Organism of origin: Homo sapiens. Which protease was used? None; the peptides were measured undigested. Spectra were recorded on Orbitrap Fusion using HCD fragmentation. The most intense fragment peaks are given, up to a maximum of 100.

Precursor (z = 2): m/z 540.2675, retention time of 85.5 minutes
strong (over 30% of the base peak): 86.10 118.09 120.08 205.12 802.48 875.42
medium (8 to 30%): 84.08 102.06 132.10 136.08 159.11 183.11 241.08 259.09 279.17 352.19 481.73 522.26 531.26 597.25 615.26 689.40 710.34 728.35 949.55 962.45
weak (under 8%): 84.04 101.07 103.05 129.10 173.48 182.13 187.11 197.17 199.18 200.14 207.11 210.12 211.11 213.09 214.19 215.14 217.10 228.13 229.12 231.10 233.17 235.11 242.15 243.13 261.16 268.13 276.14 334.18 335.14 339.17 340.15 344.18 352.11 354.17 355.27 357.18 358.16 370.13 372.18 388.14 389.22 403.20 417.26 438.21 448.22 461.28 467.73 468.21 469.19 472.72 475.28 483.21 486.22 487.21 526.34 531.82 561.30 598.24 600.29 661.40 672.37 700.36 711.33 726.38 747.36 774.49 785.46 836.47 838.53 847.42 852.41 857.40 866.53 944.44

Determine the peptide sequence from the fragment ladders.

In neutral form, the 2+ precursor at m/z 540.2675 has a mass of 1078.520 Da.

We read the y series from the C-terminus, starting from water plus a proton (19.018):
y1 118.09: +99.07 = V
y2 205.12: +87.03 = S
y3 352.19: +147.07 = F
From the end of the y ladder to the whole peptide (MH+): 727.34 = a gap of unknown composition

In the b series, reading runs from the N-terminus and begins at a proton (1.007):
b2 228.13: +227.12 = possibly A + R, or L/I + N, or Q + V (order not shown)
b3 357.18: +129.05 = E
b4 486.22: +129.04 = E
b5 615.26: +129.04 = E
b6 728.35: +113.09 = L/I
b7 875.42: +147.07 = F
b8 962.45: +87.03 = S
The whole peptide (MH+ - H2O) lies 99.07 above the last b ion, matching V

Reading, N- to C-terminus: {227.12}EEELFSV (unresolved stretches are given as masses). Any L could be I.

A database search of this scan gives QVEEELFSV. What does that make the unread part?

227.12 Da is QV, whose residues add up to 227.127.
Calculated mass 1078.518 Da; observed 1078.520 Da.

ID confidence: high, 99%
Peak assignments: 84.04 E-H2O immonium, 86.10 L/I immonium, 101.07 a1, 102.06 E immonium, 118.09 y1, 120.08 F immonium, 187.11 y2-H2O, 200.14 a2, 205.12 y2, 207.11 int FS-CO, 210.12 b2-H2O, 211.11 b2-NH3, 215.14 int EL-CO, 217.10 int FS-H2O, 228.13 b2, 229.12 int VE, 231.10 int EE-CO, 233.17 int LF-CO, 235.11 int FS, 241.08 int EE-H2O, 243.13 int EL, 259.09 int EE, 261.16 int LF, 334.18 y3-H2O, 339.17 b3-H2O, 340.15 b3-NH3, 352.19 y3, 354.17 int EEL-H2O, 357.18 b3, 358.16 int VEE, 370.13 int EEE-H2O, 372.18 int EEL, 388.14 int EEE, 468.21 b4-H2O, 469.19 b4-NH3, 486.22 b4, 487.21 int VEEE, 531.26 p-H2O++, 597.25 b5-H2O, 598.24 b5-NH3, 615.26 b5, 710.34 b6-H2O, 728.35 b6, 847.42 a7, 857.40 b7-H2O, 875.42 b7, 944.44 b8-H2O, 962.45 b8
Further peaks fit a co-eluting peptide: KIINGYIFL, 2+, precursor 540.83. Ions: 132.10 y1, 279.17 y2, 355.27 b3, 526.34 b5, 689.40 b6, 726.38 y6, 802.48 b7, 949.55 b8